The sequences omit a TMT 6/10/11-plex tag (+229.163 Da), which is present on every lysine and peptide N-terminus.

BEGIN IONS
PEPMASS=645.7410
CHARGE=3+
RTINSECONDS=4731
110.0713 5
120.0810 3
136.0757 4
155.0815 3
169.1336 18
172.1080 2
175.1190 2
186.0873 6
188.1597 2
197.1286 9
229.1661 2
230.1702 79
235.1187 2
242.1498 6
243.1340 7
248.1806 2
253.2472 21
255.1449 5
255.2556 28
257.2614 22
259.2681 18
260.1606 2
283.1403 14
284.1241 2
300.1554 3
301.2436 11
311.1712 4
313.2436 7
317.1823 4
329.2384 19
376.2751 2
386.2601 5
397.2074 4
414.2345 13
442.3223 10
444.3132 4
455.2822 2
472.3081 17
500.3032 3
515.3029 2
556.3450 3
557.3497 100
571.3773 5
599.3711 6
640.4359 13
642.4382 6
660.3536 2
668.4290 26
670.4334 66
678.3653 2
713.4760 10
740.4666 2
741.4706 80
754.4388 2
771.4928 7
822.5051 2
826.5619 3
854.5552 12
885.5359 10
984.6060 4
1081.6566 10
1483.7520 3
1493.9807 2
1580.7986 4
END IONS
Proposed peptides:
  VLDLAIPVNKPGQL (confident)
Calculated mass: 1934.1970 Da | Precursor error: +2.1 ppm | Bonds covered: 12 of 13 | Observed mass: 1934.201 Da | Termini: one end was not made by the enzyme
Fragment matches:
557.3497 b3
741.4706 b5
230.1702 cleaved tag
670.4334 b4
668.4290 int PVNK
329.2384 b1
169.1336 int PV-CO
472.3081 int NK
283.1403 int PGQ
414.2345 y4
854.5552 b6
301.2436 a1
885.5359 y6
1081.6566 y8
713.4760 a5
442.3223 b2
197.1286 int PV
243.1340 y2-NH3
771.4928 y5
242.1498 y2-H2O
642.4382 a4
186.0873 int GQ
571.3773 int VNK
311.1712 int PVN
984.6060 y7
444.3132 int NK-CO
397.2074 y4-NH3
317.1823 y3
155.0815 int PG
300.1554 y3-NH3
826.5619 a6
260.1606 y2
822.5051 int PVNKPG

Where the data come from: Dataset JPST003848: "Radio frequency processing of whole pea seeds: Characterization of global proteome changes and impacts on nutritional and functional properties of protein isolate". Sample from Lathyrus oleraceus subsp. oleraceus. Recorded for this sample: material: seed protein isolate. Proteins were proteolysed with trypsin. The peptides were measured on Q Exactive.